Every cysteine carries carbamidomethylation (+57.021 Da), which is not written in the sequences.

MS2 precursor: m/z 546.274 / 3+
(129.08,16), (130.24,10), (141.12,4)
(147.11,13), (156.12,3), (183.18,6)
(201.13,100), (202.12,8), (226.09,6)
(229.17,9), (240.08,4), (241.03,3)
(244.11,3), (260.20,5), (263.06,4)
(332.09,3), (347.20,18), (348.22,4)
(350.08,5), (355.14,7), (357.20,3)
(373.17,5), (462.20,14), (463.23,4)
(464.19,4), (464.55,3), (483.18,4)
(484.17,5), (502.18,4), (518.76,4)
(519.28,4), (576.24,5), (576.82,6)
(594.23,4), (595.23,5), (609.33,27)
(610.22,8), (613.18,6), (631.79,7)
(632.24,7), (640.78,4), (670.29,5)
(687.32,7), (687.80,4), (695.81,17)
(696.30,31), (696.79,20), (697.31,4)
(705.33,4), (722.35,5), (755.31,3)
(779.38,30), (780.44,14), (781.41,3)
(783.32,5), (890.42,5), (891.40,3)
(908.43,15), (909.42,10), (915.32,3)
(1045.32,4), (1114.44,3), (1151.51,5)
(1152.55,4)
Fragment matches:
y1-H2O: 129.08
y1: 147.11
a2: 201.13
b2: 229.17
y2: 260.20
y3: 347.20
b3: 357.20
y4: 462.20
y4 13C: 463.23
y9^2: 518.76
y10^2: 576.24
y5: 609.33
y5 13C: 610.22
y11^2: 640.78
y12-H2O^2: 695.81
y6: 722.35
y7: 779.38
y7 13C: 780.44
y8-H2O: 890.42
y8: 908.43
y8 13C: 909.42
b8: 915.32
y10: 1151.51
y10 13C: 1152.55
Top candidate: DLQEDKEGLFDSIK 99%
Formula: C71H113N17O27
Share of listed intensity explained: 60%
Cleavages seen: 12 of 13
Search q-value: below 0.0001
Protein match: Argininosuccinate lyase (argH, Q118A3)
Residues: 323-336
Precursor neutral mass: 1635.800 Da
Order not shown by the fragments: D1-L2

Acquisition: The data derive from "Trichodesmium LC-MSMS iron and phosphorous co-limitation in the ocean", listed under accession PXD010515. Species sampled: Trichodesmium erythraeum IMS101. Sample conditions: strain: IMS101. Digested with trypsin. For these measurements the instrument was Orbitrap Fusion. The fragment scans are low resolution (about ±0.5 m/z).